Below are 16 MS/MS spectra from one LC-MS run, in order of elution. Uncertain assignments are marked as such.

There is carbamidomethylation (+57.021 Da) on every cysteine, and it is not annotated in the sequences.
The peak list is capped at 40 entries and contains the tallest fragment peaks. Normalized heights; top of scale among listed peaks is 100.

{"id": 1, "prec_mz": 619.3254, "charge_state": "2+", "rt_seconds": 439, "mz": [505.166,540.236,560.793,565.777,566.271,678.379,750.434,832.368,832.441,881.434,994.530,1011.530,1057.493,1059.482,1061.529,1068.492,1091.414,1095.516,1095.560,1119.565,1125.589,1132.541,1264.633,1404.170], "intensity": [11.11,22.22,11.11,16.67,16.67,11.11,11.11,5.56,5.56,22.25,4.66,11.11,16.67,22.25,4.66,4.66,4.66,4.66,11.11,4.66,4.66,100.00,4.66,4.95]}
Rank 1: AATLEQYGKEK
Confidence: 90%
Modifications: none
Calculated mass: 1236.6350 Da
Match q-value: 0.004
Order taken from the database: E5-K11
Ion assignments:
881.43,y7
994.53,y8
1095.56,y9

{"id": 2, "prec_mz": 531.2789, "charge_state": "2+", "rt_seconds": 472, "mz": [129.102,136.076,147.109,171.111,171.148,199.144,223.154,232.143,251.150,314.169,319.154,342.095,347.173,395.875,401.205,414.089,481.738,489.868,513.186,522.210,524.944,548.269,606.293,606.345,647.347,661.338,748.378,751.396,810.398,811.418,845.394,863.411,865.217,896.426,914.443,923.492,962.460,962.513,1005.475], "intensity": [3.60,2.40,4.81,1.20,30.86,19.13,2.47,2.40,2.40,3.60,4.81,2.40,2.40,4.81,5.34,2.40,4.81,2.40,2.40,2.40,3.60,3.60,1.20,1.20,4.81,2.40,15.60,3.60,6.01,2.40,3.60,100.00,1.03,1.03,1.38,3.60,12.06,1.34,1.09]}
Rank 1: VVDSLQTGDK
Confidence: 99%
Modifications: none
Calculated mass: 1060.5401 Da
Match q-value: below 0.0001
Order taken from the database: Q6-T7, G8-D9
Ion assignments:
129.10,y1-18
147.11,y1
171.15,a2
199.14,b2
314.17,b3
319.15,y3
401.21,b4
481.74,y9(2+)
548.27,y5
661.34,y6
748.38,y7
845.39,y8-18
863.41,y8
962.46,y9

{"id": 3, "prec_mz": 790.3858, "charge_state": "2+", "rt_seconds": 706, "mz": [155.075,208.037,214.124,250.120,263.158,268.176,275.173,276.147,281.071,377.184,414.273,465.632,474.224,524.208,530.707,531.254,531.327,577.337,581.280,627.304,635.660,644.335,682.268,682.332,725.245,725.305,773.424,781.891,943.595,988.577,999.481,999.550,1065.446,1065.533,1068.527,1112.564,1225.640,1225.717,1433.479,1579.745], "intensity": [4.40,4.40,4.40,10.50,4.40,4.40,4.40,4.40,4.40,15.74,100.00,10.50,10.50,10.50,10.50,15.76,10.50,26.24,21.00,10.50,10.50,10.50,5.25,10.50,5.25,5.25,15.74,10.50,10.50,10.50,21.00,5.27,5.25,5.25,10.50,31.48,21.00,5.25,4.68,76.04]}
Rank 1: GCHLLTHDDVIGSR
Confidence: 90%
Modifications: only the fixed ones
Calculated mass: 1578.7573 Da
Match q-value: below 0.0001
Order taken from the database: G1-H3, H7-D9, V10-R14
Ion assignments:
531.33,y5
581.28,b5
682.33,b6
999.48,y9
1112.56,y10
1225.64,y11

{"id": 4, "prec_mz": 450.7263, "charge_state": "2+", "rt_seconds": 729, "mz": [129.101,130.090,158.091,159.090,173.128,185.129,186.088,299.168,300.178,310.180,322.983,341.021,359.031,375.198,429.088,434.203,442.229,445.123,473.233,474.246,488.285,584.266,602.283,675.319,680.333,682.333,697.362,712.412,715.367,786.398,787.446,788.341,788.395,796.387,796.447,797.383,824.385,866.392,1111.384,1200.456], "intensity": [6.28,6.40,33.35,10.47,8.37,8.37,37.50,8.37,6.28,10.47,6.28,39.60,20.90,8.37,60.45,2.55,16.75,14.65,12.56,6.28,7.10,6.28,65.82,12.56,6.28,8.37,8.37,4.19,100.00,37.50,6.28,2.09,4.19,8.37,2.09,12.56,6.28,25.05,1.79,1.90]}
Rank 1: NALEYYK
Confidence: 99%
Modifications: none
Calculated mass: 899.4389 Da
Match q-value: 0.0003
Order taken from the database: Y6-K7
Ion assignments:
129.10,y1-18
158.09,a2
185.13,internal AL
186.09,b2
299.17,b3
310.18,y2
473.23,y3
584.27,y4-18
602.28,y4
697.36,y5-18
715.37,y5
786.40,y6

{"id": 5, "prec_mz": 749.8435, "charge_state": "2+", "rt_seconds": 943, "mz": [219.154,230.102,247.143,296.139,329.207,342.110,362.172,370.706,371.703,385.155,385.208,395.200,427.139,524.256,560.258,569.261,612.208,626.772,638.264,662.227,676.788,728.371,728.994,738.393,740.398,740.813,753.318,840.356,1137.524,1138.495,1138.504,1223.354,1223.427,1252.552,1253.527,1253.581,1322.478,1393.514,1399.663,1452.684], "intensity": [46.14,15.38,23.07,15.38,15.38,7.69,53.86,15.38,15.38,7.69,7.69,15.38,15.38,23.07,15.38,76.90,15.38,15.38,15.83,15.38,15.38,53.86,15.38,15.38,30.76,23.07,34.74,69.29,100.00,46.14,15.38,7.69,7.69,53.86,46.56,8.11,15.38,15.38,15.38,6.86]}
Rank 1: VFDPTVSDNGYER
Confidence: 90%
Modifications: none
Calculated mass: 1497.6736 Da
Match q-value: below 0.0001
Order taken from the database: V1-F2, P4-V6, D8-N9, G10-R13
Ion assignments:
247.14,b2
362.17,b3
385.21,internal PTVS
524.26,y4
560.26,y10-18(2+)
569.26,y10(2+)
626.77,y11(2+)
728.37,b7-18
753.32,y6
840.36,y7
1137.52,y10
1252.55,y11

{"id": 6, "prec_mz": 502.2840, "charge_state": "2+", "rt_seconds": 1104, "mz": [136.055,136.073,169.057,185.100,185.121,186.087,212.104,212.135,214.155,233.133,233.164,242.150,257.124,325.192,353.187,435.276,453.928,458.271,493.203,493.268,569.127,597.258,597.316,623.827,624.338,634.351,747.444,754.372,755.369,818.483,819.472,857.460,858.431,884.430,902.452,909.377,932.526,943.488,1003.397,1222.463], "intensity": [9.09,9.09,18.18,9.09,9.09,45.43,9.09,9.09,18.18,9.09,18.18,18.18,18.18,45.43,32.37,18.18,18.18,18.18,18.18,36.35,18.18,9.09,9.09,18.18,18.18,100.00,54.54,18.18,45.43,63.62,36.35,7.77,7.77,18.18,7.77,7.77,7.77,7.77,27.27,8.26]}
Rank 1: ANALMGSVIK
Confidence: 99%
Modifications: none
Calculated mass: 1002.5532 Da
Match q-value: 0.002
Order taken from the database: M5-I9
Ion assignments:
186.09,b2
257.12,b3
353.19,b4-17
634.35,y6
747.44,y7
818.48,y8
857.46,b9
932.53,y9

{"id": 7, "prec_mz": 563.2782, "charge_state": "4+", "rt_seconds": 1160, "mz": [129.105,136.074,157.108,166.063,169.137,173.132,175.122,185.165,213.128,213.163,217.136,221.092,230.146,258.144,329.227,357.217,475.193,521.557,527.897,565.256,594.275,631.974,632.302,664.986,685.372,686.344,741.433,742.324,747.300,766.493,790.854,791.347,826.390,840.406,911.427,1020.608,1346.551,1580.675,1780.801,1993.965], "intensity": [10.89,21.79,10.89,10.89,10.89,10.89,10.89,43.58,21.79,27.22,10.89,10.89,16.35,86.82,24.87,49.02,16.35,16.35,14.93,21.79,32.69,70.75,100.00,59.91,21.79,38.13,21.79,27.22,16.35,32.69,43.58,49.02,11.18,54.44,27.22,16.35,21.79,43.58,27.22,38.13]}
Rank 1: SGLVLSLPHGYDGQGPEHSSGR
Confidence: 90%
Modifications: none
Calculated mass: 2249.0825 Da
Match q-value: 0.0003
Order taken from the database: S1-L3, G10-Q14, G15-G21
Ion assignments:
136.07,imm. Y
157.11,y1-18
175.12,y1
185.17,internal LV-28
213.16,internal LV
221.09,internal GY
230.15,a3
258.14,b3
357.22,b4
565.26,y16(3+)
594.28,y17(3+)
631.97,y18(3+)
664.99,y19(3+)
742.32,y14(2+)
790.85,y15(2+)
826.39,y8
1346.55,y13
1580.68,y15
1780.80,y17

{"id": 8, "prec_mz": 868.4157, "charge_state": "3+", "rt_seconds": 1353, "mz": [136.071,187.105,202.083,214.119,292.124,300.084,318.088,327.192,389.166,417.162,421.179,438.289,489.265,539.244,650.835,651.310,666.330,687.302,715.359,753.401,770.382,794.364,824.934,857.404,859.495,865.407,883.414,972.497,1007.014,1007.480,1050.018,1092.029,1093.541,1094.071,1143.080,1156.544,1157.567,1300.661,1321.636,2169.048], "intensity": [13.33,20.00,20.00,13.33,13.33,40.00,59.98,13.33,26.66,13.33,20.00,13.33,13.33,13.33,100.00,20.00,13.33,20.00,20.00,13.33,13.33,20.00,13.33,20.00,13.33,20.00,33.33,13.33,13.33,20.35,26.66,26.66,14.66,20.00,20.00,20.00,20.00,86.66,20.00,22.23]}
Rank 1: (ac)-SYQPVSGSEPTGAPPVYEQESVPR
Confidence: 60%
Ion assignments:
421.18,b3
650.84,y11(2+)
687.30,b6-17
1007.48,y8
1092.03,y21(2+)
1300.66,y11

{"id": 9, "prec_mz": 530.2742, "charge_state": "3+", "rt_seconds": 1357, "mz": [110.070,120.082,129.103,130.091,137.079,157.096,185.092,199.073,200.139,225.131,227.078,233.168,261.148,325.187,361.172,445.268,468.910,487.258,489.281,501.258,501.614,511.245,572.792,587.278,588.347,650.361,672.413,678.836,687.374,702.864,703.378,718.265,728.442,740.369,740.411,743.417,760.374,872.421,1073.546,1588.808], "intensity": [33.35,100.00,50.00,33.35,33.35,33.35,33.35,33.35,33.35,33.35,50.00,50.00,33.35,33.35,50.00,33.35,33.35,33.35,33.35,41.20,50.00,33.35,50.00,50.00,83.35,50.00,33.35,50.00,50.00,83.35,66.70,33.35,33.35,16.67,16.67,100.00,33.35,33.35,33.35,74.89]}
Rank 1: SPFLANSEAFLHQK
Confidence: 90%
Modifications: none
Calculated mass: 1587.8045 Da
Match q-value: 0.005
Order taken from the database: S1-P2, F3-L4, N6-E8, A9-K14
Ion assignments:
110.07,imm. H
120.08,imm. F
129.10,y1-18
157.10,a2
185.09,b2
468.91,y12(3+)
572.79,y10(2+)
702.86,y12(2+)
743.42,y6
1073.55,y9
1588.81,prec

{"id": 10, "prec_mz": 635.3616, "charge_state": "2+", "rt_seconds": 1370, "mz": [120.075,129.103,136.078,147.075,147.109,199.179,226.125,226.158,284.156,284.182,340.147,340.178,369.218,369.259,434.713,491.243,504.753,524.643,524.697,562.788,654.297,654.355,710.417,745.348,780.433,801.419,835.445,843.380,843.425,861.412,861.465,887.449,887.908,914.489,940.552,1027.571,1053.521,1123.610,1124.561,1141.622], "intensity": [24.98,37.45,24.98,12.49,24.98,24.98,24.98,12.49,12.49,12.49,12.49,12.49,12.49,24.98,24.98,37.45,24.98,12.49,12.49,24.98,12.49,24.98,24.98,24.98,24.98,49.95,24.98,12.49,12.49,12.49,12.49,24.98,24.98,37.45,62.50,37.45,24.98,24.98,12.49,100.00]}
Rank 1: KNILFSIGSYK
Confidence: 99%
Modifications: none
Calculated mass: 1268.7129 Da
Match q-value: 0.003
Order taken from the database: I7-Y10
Ion assignments:
129.10,y1-18
136.08,imm. Y
284.16,y5(2+)
654.36,y6
801.42,y7
914.49,y8
1027.57,y9
1123.61,b10
1141.62,y10

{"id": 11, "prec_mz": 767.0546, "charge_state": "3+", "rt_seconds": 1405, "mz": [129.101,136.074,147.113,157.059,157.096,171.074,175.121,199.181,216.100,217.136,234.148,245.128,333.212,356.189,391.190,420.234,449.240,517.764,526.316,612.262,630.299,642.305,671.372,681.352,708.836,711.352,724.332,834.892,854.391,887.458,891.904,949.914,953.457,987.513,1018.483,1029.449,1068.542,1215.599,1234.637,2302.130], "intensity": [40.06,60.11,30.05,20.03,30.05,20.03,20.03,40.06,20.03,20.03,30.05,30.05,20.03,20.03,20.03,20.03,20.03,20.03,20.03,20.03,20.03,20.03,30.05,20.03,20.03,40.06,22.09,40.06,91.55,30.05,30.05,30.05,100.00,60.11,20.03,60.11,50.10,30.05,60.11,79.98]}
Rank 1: LLQSTQQSPSYIVSSEMSVSK
Confidence: 90%
Modifications: none
Calculated mass: 2298.1413 Da
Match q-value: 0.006
Order taken from the database: L1-Q6, Q7-I12, S14-S18
Ion assignments:
129.10,y1-18
136.07,imm. Y
147.11,y1
199.18,a2
234.15,y2
333.21,y3
671.37,b6
854.39,y8
953.46,y9
1215.60,b11-18

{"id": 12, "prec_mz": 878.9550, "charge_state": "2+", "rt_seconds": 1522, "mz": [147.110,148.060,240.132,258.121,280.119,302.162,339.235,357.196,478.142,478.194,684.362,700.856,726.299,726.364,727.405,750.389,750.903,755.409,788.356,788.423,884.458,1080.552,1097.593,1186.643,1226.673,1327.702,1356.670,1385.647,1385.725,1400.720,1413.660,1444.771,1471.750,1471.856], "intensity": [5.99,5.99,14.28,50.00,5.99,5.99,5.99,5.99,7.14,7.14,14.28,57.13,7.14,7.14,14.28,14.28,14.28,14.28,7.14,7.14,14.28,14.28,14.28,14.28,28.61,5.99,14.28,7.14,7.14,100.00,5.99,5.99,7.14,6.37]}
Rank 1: AWVPQNFVANSPVEAK
Confidence: 60%
Ion assignments:
147.11,y1
258.12,b2
700.86,y13(2+)
750.39,y14(2+)

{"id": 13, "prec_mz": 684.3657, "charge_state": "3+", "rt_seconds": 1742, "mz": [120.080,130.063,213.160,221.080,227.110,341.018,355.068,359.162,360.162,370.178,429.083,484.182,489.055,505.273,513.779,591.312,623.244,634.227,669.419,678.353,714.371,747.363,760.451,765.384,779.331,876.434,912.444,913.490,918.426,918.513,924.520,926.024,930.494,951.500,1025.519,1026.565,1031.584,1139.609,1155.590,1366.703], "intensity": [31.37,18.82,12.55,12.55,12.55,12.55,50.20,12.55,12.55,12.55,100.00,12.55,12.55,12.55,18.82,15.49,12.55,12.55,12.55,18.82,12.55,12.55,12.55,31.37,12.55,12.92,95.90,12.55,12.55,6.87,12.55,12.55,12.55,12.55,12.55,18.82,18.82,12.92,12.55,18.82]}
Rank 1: INTIKDLNNIFSSPEFAK
Confidence: 90%
Modifications: none
Calculated mass: 2050.0735 Da
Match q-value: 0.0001
Order taken from the database: I1-D6, L7-N9, P14-K18
Ion assignments:
120.08,imm. F
505.27,b9-17(2+)
513.78,b9(2+)
591.31,y5
678.35,y6
747.36,y7-18
765.38,y7
912.44,y8
1025.52,y9
1026.57,b9
1366.70,y12

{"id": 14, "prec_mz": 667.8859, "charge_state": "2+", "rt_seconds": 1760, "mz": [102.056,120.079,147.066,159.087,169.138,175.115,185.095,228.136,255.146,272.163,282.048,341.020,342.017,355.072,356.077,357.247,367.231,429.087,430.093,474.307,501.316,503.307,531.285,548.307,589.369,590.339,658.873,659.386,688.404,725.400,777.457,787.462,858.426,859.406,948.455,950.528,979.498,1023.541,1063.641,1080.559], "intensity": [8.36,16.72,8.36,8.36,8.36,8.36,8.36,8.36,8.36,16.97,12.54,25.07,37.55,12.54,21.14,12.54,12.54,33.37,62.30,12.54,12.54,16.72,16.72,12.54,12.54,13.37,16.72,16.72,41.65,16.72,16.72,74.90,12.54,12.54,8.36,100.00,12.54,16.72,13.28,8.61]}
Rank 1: LGTLYVVDSIVR
Confidence: 90%
Modifications: none
Calculated mass: 1333.7606 Da
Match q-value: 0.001
Order taken from the database: L1-T3, V7-D8, S9-R12
Ion assignments:
272.16,b3
367.23,b4-18
474.31,y4
548.31,b5
658.87,prec-18(2+)
659.39,prec-17(2+)
688.40,y6
787.46,y7
950.53,y8

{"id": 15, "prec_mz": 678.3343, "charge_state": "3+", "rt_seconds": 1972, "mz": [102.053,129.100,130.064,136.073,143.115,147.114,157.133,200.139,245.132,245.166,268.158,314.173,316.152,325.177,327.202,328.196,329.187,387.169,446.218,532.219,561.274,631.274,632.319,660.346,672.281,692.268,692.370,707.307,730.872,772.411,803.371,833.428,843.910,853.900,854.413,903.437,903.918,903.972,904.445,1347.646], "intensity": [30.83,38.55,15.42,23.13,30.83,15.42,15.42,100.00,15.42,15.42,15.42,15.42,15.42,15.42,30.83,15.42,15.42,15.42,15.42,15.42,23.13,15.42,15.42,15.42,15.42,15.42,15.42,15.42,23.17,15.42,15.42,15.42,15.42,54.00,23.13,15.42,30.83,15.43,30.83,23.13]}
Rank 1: NLVDMLTYSYDSVEKQK
Confidence: 90%
Modifications: none
Calculated mass: 2031.9823 Da
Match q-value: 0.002
Order taken from the database: N1-L2, D4-M5, T7-Y10, D11-Q16
Ion assignments:
147.11,y1
200.14,a2
316.15,internal SVE
327.20,b3
730.87,y12(2+)
833.43,y7
853.90,y14(2+)
903.44,y15(2+)
1347.65,y11

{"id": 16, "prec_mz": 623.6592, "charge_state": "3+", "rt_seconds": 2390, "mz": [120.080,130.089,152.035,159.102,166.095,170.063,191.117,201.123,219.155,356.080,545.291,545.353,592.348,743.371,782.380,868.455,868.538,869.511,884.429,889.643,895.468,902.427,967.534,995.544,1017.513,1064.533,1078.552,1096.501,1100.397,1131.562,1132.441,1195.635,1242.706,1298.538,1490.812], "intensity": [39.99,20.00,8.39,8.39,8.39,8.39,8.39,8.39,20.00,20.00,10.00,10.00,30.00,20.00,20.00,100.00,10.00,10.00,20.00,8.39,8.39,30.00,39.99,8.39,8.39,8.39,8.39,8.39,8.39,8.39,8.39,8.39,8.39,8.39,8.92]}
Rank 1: TGTLTAEDLVFEGLAGFK
Confidence: 90%
Modifications: none
Calculated mass: 1867.9567 Da
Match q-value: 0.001
Order taken from the database: T1-A6, D8-L9, F11-E12, G13-K18
Ion assignments:
120.08,imm. F
545.29,b6
592.35,y6
868.46,y8
884.43,b9-18
967.53,y9
1195.64,y11

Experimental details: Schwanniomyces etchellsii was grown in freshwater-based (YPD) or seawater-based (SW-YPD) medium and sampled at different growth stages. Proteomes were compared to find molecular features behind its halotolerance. Conditions of this sample: organism: Schwanniomyces etchellsii; strain: CECT 11406; material: yeast cells. The protein sample was treated with trypsin for digestion. The instrument used was TripleTOF 6600+.